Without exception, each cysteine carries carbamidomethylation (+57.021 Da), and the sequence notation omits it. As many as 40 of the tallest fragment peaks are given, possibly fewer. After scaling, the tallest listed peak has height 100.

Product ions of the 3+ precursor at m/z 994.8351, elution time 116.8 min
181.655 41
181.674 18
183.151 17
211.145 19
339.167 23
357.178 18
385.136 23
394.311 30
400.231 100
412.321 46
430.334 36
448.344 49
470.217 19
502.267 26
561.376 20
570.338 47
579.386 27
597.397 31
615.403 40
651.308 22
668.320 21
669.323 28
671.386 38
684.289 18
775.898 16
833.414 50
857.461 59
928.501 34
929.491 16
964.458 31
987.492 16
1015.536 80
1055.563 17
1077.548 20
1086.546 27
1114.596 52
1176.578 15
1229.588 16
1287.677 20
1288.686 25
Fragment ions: 400.231 is y4, 570.338 is y6, 671.386 is y7, 857.461 is y8, 928.501 is y9, 1015.536 is y10, 1114.596 is y11, 357.178 is b3, 987.492 is b8, 1086.546 is b9, 339.167 is b3-H2O, 669.323 is b12-H2O^2, 183.151 is int IP-CO, 211.145 is int IP, 385.136 is int GPDD
Interpretation: EQVMLKEEVGPDDIADVVSAWTGIPAGR
Match confidence: 90%
PTMs: none
Monoisotopic mass: 2981.4804 Da
Error: +1.0 ppm
Share of listed intensity explained: 46%
Taxon: Mycobacterium tuberculosis
Order taken from the database: E1-V3, M4-E8, G10-V17, G23-I24, P25-R28

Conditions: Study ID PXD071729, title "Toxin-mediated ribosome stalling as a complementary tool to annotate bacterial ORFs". The sample material stems from Mycobacterium tuberculosis H37Rv. Peptides were produced with trypsin as the protease. Which instrument? Orbitrap Eclipse.